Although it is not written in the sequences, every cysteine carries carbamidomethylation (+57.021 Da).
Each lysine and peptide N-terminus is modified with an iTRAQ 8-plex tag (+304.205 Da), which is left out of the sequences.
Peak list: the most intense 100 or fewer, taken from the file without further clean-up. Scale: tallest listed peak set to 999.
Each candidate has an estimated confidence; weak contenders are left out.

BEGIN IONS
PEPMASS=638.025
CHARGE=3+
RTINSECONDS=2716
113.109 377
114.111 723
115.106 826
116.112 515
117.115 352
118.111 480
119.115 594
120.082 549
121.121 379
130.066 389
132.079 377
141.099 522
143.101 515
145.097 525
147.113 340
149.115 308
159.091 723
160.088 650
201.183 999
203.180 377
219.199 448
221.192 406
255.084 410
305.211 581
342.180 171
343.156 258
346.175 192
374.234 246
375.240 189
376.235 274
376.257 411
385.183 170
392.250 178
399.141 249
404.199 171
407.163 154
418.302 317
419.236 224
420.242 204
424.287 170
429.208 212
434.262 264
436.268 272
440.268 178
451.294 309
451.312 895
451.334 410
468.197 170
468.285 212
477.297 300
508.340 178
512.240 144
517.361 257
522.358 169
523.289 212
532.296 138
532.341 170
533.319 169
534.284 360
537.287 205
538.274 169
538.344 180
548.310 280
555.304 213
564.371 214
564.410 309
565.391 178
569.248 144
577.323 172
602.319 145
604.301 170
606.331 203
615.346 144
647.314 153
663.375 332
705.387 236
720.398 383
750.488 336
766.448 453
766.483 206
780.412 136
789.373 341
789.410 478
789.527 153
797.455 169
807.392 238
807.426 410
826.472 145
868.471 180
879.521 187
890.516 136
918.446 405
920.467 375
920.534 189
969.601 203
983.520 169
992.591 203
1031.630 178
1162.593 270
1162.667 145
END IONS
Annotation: 451.312: y1 +K, 564.410: y2 +L, 750.488: y3 +W, 879.521: y4 +E, 440.268: y4++, 992.591: y5 +L, 376.257: b1 +A, 477.297: b2 +T, 606.331: b3 +E, 807.426: b5 +NS, 789.410: b5-H2O, 159.091: W immonium, 305.211: intact tag, 113.109: reporter ion, 114.111: reporter ion, 115.106: reporter ion, 116.112: reporter ion, 117.115: reporter ion, 118.111: reporter ion, 119.115: reporter ion, 121.121: reporter ion
Best match: ATENSILEWLK
Reliability: 0.99
Monoisotopic mass: 1911.0927 Da
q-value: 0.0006
Order not shown by the fragments: N4-S5

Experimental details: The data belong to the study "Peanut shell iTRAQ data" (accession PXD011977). Material from Arachis hypogaea was analysed. Sample details: run type: fraction series; material: shell; extract: high-pH reversed-phase peptide fraction; itraq channels: mixed treatment conditions. Protein cleavage by trypsin. The measurements were made on TripleTOF 5600.